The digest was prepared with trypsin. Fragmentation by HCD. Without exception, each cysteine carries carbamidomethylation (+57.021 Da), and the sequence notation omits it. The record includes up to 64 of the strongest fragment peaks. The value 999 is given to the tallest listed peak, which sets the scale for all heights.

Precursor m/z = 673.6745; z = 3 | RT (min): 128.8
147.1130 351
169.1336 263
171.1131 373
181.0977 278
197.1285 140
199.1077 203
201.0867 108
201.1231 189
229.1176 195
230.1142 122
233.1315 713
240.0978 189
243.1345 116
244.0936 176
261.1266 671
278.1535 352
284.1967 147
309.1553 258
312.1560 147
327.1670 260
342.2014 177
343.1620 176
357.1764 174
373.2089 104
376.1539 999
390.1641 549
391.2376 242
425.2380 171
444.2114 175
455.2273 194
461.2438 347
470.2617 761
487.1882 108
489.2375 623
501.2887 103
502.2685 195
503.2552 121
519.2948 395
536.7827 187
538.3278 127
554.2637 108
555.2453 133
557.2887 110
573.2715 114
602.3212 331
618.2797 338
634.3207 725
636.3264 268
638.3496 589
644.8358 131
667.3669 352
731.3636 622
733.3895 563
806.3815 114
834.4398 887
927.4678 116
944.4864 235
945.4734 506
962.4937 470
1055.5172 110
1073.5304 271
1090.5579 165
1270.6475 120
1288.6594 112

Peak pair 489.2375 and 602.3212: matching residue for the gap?
The two peaks differ by 113.0837; this matches leucine or isoleucine (L/I), residue mass 113.0841.

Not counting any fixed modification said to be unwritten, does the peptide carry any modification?
Yes. Mods: oxidation on M1.

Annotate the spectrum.
m/z 147.1130: y1
m/z 171.1131: internal PT-CO
m/z 181.0977: internal PT-H2O
m/z 197.1285: b2-CH4SO
m/z 199.1077: internal PT
m/z 201.1231: internal TV
m/z 229.1176: internal LD
m/z 230.1142: internal TQ
m/z 233.1315: a2
m/z 243.1345: internal LE
m/z 244.0936: internal DQ
m/z 261.1266: b2
m/z 278.1535: y2
m/z 309.1553: y5-NH3^2
m/z 312.1560: b3-CH4SO
m/z 327.1670: internal PTQ
m/z 342.2014: internal LDI
m/z 343.1620: internal VDQ
m/z 357.1764: internal DQL
m/z 376.1539: b3
m/z 391.2376: y3
m/z 425.2380: b4-CH4SO
m/z 444.2114: internal QTVD
m/z 455.2273: internal PTQQ
m/z 461.2438: a4
m/z 489.2375: b4
m/z 501.2887: y4-H2O
m/z 502.2685: y4-NH3
m/z 519.2948: y4
m/z 602.3212: b5
m/z 634.3207: y5
m/z 644.8358: y11^2
m/z 667.3669: b6-CH4SO
m/z 731.3636: b6
m/z 733.3895: y6
m/z 834.4398: y7
m/z 944.4864: y8-H2O
m/z 945.4734: y8-NH3
m/z 962.4937: y8
m/z 1073.5304: y9-NH3
m/z 1090.5579: y9
m/z 1270.6475: y11-H2O
m/z 1288.6594: y11

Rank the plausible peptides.
M(ox)LDILEPTQQTVDQLMK
ID confidence: 99%
Other candidates: none found

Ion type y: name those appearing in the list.
y1, y2, y3, y4, y5, y6, y7, y8, y9 and y11.